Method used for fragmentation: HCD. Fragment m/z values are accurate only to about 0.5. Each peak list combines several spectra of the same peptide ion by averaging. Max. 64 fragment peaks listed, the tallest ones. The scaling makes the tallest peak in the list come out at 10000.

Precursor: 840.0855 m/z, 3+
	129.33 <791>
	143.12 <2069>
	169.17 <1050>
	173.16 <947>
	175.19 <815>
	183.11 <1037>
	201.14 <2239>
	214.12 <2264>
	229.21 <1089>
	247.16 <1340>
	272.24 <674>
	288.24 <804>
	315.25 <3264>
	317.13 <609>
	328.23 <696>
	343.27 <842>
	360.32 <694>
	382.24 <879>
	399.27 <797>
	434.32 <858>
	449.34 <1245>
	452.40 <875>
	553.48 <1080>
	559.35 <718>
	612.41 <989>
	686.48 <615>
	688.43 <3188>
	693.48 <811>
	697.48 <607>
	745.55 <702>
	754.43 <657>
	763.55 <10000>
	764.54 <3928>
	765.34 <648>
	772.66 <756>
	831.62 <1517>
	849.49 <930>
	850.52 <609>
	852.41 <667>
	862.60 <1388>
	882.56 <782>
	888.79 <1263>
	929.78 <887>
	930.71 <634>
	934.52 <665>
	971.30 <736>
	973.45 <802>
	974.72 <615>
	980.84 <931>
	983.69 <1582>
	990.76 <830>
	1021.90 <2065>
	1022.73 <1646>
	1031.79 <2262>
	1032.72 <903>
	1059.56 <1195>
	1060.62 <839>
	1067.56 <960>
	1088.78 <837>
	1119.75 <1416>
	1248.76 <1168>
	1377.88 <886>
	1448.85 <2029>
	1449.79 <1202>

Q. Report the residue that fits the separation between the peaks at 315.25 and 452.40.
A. The interval measures 137.15 and matches histidine (H), residue mass 137.06.

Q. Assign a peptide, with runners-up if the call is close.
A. AAAETDALNGGVAEEEQVPITHPAK
P(correct): 99%

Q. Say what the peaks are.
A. 315.25 is y3, 452.40 is y4, 553.48 is y5, 763.55 is y7, 382.24 is y7 2+, 862.60 is y8, 990.76 is y9, 1119.75 is y10, 1248.76 is y11, 1377.88 is y12, 1448.85 is y13, 831.62 is y16 2+, 888.79 is y17 2+, 980.84 is y19 2+, 1088.78 is y21 2+, 143.12 is b2, 214.12 is b3, 343.27 is b4, 559.35 is b6, 983.69 is b20 2+, 129.33 is y1-H2O, 201.14 is y2-NH3, 434.32 is y4-H2O, 745.55 is y7-H2O, 612.41 is b7-H2O, 974.72 is b20-H2O 2+, 764.54 is y7 isotope, 1449.79 is y13 isotope

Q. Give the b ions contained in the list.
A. b2, b3, b4, b6 and b20.

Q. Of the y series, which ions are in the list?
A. y3, y4, y5, y7, y8, y9, y10, y11, y12, y13, y16, y17, y19 and y21.

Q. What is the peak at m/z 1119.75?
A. The m/z 1119.75 peak is y10, meaning the last 10 residues (EQVPITHPAK), charge 1+.

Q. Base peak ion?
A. Assignment for m/z 763.55: y7, i.e. the last 7 residues (PITHPAK), charge 1+.